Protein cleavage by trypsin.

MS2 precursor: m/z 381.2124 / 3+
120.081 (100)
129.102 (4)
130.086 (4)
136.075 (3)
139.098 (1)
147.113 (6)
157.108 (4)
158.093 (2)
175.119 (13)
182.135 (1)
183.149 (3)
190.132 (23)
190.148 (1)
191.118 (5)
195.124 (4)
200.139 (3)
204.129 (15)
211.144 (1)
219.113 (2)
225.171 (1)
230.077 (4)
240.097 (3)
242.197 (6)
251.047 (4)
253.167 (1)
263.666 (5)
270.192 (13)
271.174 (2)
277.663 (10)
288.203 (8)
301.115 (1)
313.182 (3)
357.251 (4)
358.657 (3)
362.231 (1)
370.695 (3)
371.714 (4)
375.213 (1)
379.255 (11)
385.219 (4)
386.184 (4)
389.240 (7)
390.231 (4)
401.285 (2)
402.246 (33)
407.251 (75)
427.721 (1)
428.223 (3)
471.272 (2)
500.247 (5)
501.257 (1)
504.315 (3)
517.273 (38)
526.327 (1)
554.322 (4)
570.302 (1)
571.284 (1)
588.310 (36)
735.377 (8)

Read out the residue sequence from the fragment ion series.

At charge 3+, a precursor m/z of 381.2124 gives a neutral mass of 1140.615 Da.

y series from the C-terminal end, starting value H2O + H+ (19.018):
y1 175.119: +156.101 = R
y2 288.203: +113.084 = L/I
y3 402.246: +114.043 = N
y4 517.273: +115.027 = a gap consistent with D
y5 588.310: +71.037 = A
y6 735.377: +147.067 = F
From the last y ion to the intact peptide (MH+): 406.25 = an unassigned stretch

b ions, from the N-terminus, starting at a proton (1.007):
b2 270.192: +269.185 = a gap that may be L/I + R (this step gives no order)
b3 407.251: +137.059 = H
b4 554.322: +147.071 = F

From these steps alone: [269.185]HFA[115.027]NLR. Mass does not tell L from I, so L stands for either.

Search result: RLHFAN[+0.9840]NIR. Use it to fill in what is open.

RL weighs 269.185, for the gap of 269.185.
N[+0.9840] weighs 115.027, for the gap of 115.027.
Peptide mass: 1140.615 Da (calculated).

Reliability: confident
What each peak is:
120.081,F immonium
157.108,y1-H2O
158.093,y1-NH3
175.119,y1
191.118,internal-FA-CO
195.124,b3-H2O^2
204.129,b3^2
219.113,internal-FA
230.077,internal-N[+0.9840]N
242.197,a2
253.167,b2-NH3
270.192,b2
271.174,y2-NH3
277.663,b4^2
288.203,y2
301.115,internal-AN[+0.9840]N
313.182,b5^2
370.695,b6^2
379.255,a3
385.219,y3-NH3
389.240,b3-H2O
402.246,y3
407.251,b3
427.721,b7^2
500.247,y4-NH3
517.273,y4
526.327,a4
554.322,b4
571.284,y5-NH3
588.310,y5
735.377,y6